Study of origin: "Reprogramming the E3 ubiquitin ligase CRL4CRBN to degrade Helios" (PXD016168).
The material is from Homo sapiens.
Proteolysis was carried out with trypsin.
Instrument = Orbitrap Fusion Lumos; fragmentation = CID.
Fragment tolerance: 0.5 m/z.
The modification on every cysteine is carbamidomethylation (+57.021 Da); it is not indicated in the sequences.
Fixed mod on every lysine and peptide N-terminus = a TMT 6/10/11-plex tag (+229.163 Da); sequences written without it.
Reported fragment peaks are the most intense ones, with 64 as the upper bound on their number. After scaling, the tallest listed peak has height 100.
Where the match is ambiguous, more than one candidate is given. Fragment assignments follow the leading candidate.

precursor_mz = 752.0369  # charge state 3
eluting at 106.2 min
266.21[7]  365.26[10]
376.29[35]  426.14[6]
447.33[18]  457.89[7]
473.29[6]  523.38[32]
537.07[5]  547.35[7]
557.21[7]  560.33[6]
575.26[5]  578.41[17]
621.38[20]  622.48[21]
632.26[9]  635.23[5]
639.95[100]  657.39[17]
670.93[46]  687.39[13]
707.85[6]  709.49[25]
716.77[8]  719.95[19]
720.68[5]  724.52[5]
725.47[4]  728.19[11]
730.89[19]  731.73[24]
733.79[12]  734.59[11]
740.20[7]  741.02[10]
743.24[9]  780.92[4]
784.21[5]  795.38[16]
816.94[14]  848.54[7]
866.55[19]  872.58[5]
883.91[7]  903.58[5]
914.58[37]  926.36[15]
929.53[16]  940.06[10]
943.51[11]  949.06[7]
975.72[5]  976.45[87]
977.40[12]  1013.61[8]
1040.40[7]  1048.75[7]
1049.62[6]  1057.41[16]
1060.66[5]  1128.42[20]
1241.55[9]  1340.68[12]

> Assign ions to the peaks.
376.29 = y1, 523.38 = y2, 622.48 = y3, 914.58 = y5, 457.89 = y5^2+, 1013.61 = y6, 639.95 = y9^2+, 719.95 = y10^2+, 547.35 = b3, 976.45 = b7, 1241.55 = b10, 621.38 = b10^2+, 1340.68 = b11, 670.93 = b11^2+, 816.94 = b13^2+, 866.55 = b14^2+, 940.06 = b15^2+, 977.40 = b7 isotope

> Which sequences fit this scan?
MDAPDGCPPAVYEVM[+15.9949]K (99%)

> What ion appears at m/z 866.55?
m/z 866.55 = b14^2+; the first 14 residues (MDAPDGCPPAVYEV), charge 2+.

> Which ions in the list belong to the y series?
y1, y2, y3, y5, y6, y9 and y10.

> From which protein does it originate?
Tyrosine-protein kinase CSK (CSK, P41240), residues 405 to 420.